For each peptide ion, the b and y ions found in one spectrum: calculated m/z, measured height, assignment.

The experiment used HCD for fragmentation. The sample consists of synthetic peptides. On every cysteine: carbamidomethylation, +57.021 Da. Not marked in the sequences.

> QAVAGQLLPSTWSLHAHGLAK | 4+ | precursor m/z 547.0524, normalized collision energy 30
147.113 5 y1
218.150 5 y2
299.171 4 b3
370.208 4 b4
388.255 3 y4
427.230 5 b5
467.267 2 y9 2+
468.918 20 y13 3+
525.314 5 y5
555.289 25 b6
560.307 4 y10 2+
596.352 6 y6
610.830 11 y11 2+
654.346 16 y12 2+
668.373 30 b7
702.873 100 y13 2+
733.410 8 y7
759.415 4 y14 2+
846.494 4 y8
933.526 8 y9
1119.606 3 y10
1307.686 2 y12

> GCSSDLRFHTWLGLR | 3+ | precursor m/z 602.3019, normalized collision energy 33
175.119 15 y1
218.059 21 b2
288.203 1 y2
305.091 1 b3
345.224 7 y3
441.751 1 y7 2+
458.309 13 y4
530.735 7 b9 2+
581.259 4 b10 2+
593.336 10 y9 2+
644.388 17 y5
649.878 62 y10 2+
674.299 1 b11 2+
707.391 9 y11 2+
745.436 16 y6
750.907 25 y12 2+
794.423 100 y13 2+
874.438 1 y14 2+
882.494 3 y7
923.404 2 b8
1029.563 2 y8
1060.463 2 b9

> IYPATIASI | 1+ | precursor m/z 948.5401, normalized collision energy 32
132.102 5 y1
219.134 27 y2
277.155 83 b2
290.171 22 y3
374.207 27 b3
403.255 7 y4
445.245 20 b4
504.303 5 y5
546.292 50 b5
659.376 12 b6
672.393 100 y7
730.413 5 b7
817.445 5 b8
835.456 10 y8

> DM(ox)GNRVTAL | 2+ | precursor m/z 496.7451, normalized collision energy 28
132.102 38 y1
203.139 44 y2
263.070 14 b2
304.187 7 y3
345.155 7 b6 2+
395.679 12 b7 2+
431.198 10 b8 2+
439.232 4 y8 2+
559.356 5 y5
590.235 8 b5
673.399 7 y6
689.304 21 b6
730.421 100 y7
790.351 41 b7
861.388 40 b8
877.456 12 y8

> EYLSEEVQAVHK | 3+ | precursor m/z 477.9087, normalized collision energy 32
147.113 83 y1
284.172 72 y2
293.113 15 b2
383.240 19 y3
405.727 17 y7 2+
454.277 57 y4
470.248 15 y8 2+
513.764 100 y9 2+
570.306 22 y10 2+
582.336 63 y5
681.404 59 y6
810.447 75 y7
939.489 17 y8
1026.521 19 y9

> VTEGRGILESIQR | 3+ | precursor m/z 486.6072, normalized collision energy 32
175.119 6 y1
201.123 6 b2
303.178 4 y2
416.262 3 y3
503.294 16 y4
564.828 25 y10 2+
600.310 1 b6
629.349 69 y11 2+
632.336 14 y5
679.873 100 y12 2+
713.394 6 b7
745.420 6 y6
826.478 2 b8
915.526 3 y8
955.521 2 b9

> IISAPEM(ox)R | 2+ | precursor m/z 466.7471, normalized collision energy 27
227.175 26 b2
274.628 7 y4 2+
314.207 4 b3
322.154 3 y2
410.205 2 y7 2+
548.250 20 y4
619.287 7 y5
706.319 100 y6
819.403 6 y7

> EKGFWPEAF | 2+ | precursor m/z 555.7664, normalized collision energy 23
166.086 72 y1
237.123 41 y2
258.145 2 b2
366.166 3 y3
373.187 1 b6 2+
437.708 8 b7 2+
462.235 11 b4
463.219 100 y4
473.227 30 b8 2+
648.314 41 b5
649.298 27 y5
745.367 3 b6
853.388 2 y7
874.409 41 b7
945.446 49 b8

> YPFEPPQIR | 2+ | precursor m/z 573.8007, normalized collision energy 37
175.119 5 y1
257.161 1 y4 2+
261.123 10 b2
288.203 1 y2
305.687 10 y5 2+
408.192 3 b3
492.269 4 y8 2+
513.314 9 y4
537.234 4 b4
610.367 100 y5
739.410 17 y6
886.478 29 y7
983.531 5 y8

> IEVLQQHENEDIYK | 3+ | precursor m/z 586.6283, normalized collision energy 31
147.113 22 y1
243.134 83 b2
310.176 41 y2
342.202 12 b3
423.260 14 y3
524.241 9 y8 2+
538.287 7 y4
588.270 3 y9 2+
652.299 15 y10 2+
667.330 3 y5
668.312 2 b11 2+
708.841 60 y11 2+
758.376 100 y12 2+
781.373 11 y6
822.897 58 y13 2+
910.415 17 y7
1047.474 29 y8
1175.533 12 y9
1303.591 5 y10
1335.618 6 b11
1416.675 2 y11

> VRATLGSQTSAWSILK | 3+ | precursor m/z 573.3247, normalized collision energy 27
147.113 36 y1
187.144 9 y3 2+
256.177 2 b2
260.197 26 y2
299.687 7 b6 2+
323.700 3 y5 2+
343.203 12 b7 2+
359.218 2 y6 2+
373.281 9 y3
402.734 5 y7 2+
407.233 9 b8 2+
428.262 13 b4
453.258 9 y8 2+
457.756 33 b9 2+
460.313 29 y4
501.272 2 b10 2+
517.287 7 y9 2+
541.346 37 b5
598.367 72 b6
629.831 3 b12 2+
646.392 70 y5
673.347 2 b13 2+
685.399 49 b7
717.429 66 y6
804.461 100 y7
813.458 50 b8
905.509 89 y8
914.505 10 b9
1001.537 2 b10
1033.568 5 y9
1072.575 6 b11